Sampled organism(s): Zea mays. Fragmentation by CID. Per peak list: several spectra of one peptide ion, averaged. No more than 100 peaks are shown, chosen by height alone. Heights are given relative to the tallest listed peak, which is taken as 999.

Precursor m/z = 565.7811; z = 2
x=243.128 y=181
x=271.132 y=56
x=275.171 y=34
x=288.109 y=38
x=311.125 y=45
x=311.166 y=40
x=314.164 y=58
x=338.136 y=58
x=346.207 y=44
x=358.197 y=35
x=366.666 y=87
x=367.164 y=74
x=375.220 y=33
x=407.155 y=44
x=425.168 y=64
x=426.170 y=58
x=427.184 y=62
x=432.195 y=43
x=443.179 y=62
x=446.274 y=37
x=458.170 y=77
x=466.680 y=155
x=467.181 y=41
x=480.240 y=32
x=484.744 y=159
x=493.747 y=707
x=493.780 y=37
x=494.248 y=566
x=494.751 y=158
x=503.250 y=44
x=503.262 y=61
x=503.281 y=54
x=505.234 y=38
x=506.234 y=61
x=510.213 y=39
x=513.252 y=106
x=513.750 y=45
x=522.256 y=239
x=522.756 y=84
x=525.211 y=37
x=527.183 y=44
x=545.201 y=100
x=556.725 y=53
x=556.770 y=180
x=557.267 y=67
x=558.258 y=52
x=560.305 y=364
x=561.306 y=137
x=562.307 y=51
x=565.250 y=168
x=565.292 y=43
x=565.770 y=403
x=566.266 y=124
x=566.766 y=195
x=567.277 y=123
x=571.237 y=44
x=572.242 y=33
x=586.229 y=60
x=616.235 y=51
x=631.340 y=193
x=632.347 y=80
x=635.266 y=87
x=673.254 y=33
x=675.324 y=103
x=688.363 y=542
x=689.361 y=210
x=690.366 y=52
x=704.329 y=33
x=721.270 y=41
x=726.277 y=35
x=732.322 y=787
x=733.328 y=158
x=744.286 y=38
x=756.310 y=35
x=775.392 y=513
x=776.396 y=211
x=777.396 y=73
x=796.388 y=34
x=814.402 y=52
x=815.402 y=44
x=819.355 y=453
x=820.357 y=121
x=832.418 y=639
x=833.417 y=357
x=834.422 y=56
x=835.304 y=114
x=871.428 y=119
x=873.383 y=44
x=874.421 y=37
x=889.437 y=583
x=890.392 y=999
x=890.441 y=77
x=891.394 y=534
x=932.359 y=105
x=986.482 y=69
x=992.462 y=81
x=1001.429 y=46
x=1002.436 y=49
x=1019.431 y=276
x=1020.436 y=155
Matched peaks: 338.136 -> b5-H2O; 358.197 -> y3-NH3; 425.168 -> b6-H2O; 427.184 -> int. PGGSGA; 443.179 -> b6; 484.744 -> y12-H2O^2; 493.747 -> y12^2; 494.248 -> y12^2 isotope; 494.751 -> y12^2 2nd isotope; 503.281 -> y5; 513.252 -> y13-H2O^2; 513.750 -> y13-H2O^2 isotope; 522.256 -> y13^2; 522.756 -> y13^2 isotope; 556.770 -> precursor-H2O^2; 557.267 -> precursor-H2O^2 isotope; 560.305 -> y6; 561.306 -> y6 isotope; 562.307 -> y6 2nd isotope; 565.770 -> precursor^2; 566.266 -> precursor^2 isotope; 571.237 -> b8; 572.242 -> b8 isotope; 631.340 -> y7; 632.347 -> y7 isotope; 688.363 -> y8; 689.361 -> y8 isotope; 690.366 -> y8 2nd isotope; 756.310 -> b11; 775.392 -> y9; 776.396 -> y9 isotope; 777.396 -> y9 2nd isotope; 814.402 -> y10-H2O; 815.402 -> y10-H2O isotope; 832.418 -> y10; 833.417 -> y10 isotope; 834.422 -> y10 2nd isotope; 871.428 -> y11-H2O; 889.437 -> y11; 890.441 -> y11 isotope; 986.482 -> y12
Matches:
1. SGPGGSGAGGASIR (prob. 99%)
PTMs: none
Formula: C44H75N17O18
Calculated monoisotopic mass: 1129.5476 Da